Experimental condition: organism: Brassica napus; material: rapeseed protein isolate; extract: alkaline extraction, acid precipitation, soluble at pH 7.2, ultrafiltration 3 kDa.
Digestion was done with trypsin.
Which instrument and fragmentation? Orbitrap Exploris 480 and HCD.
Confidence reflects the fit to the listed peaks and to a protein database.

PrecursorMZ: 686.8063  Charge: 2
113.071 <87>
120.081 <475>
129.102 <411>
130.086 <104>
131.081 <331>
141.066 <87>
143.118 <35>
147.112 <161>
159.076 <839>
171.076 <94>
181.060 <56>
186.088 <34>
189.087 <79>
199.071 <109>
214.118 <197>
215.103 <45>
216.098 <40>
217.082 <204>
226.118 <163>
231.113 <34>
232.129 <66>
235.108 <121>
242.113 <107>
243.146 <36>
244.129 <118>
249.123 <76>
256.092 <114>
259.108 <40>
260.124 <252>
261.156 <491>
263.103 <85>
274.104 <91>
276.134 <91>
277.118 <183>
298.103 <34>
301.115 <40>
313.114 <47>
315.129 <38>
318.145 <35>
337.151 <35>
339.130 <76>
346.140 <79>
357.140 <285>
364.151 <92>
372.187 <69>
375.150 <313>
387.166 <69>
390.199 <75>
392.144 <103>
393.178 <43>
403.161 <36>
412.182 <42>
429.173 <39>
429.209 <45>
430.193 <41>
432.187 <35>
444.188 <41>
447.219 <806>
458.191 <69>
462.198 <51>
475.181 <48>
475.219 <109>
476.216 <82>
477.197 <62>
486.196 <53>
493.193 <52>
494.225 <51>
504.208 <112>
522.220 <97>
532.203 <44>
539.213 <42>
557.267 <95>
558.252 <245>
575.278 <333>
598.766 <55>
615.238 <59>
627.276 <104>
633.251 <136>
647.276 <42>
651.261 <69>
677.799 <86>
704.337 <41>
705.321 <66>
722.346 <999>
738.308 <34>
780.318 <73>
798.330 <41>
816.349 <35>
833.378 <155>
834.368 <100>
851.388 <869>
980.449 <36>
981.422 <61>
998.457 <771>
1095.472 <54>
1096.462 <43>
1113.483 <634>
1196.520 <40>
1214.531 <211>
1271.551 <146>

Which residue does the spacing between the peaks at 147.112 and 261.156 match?
They sit 114.044 apart, and that matches asparagine (N) (residue mass 114.043).

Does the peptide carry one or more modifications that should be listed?
None.

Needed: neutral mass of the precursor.
Neutral mass: 1371.598 Da; formula: (m/z − 1.00728) × 2.

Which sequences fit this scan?
TGTDFEFQGENK
ID confidence: 0.99

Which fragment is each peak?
[(120.08, "immonium F"), (129.10, "y1-H2O"), (130.09, "y1-NH3"), (131.08, "a2"), (141.07, "b2-H2O"), (147.11, "y1"), (159.08, "b2"), (186.09, "int QG"), (189.09, "int TD-CO"), (199.07, "int TD-H2O"), (217.08, "int TD"), (232.13, "a3"), (235.11, "int DF-CO"), (242.11, "b3-H2O"), (243.15, "y2-H2O"), (244.13, "y2-NH3"), (249.12, "int FE-CO"), (256.09, "int GTD-H2O"), (259.11, "int FE-H2O"), (260.12, "b3"), (261.16, "y2"), (263.10, "int DF"), (274.10, "int GTD"), (276.13, "int FQ"), (277.12, "int FE"), (301.12, "int GEN"), (315.13, "int QGE"), (346.14, "int TDF-H2O"), (357.14, "b4-H2O"), (364.15, "int TDF"), (372.19, "y3-H2O"), (375.15, "b4"), (390.20, "y3"), (392.14, "int DFE"), (429.17, "int QGEN"), (429.21, "y4-H2O"), (430.19, "y4-NH3"), (447.22, "y4"), (462.20, "int EFQG"), (493.19, "int TDFE"), (494.23, "a5"), (504.21, "b5-H2O"), (522.22, "b5"), (539.21, "int DFEF"), (557.27, "y5-H2O"), (558.25, "y5-NH3"), (575.28, "y5"), (598.77, "y10-H2O^2"), (627.28, "y11-H2O^2"), (633.25, "b6-H2O"), (651.26, "b6"), (677.80, "parent-H2O^2"), (704.34, "y6-H2O"), (705.32, "y6-NH3"), (722.35, "y6"), (780.32, "b7-H2O"), (798.33, "b7"), (833.38, "y7-H2O"), (834.37, "y7-NH3"), (851.39, "y7"), (980.45, "y8-H2O"), (981.42, "y8-NH3"), (998.46, "y8"), (1095.47, "y9-H2O"), (1096.46, "y9-NH3"), (1113.48, "y9"), (1196.52, "y10-H2O"), (1214.53, "y10"), (1271.55, "y11")]

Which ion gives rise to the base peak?
m/z 722.346 is due to y6, that is, the last 6 residues (FQGENK), charge 1+.

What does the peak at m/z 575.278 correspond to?
m/z 575.278 represents y5, namely the last 5 residues (QGENK), charge 1+.

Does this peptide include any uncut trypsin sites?
No missed cleavages.

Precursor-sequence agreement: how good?
Theory gives m/z 686.8044; the error is then +2.7 ppm.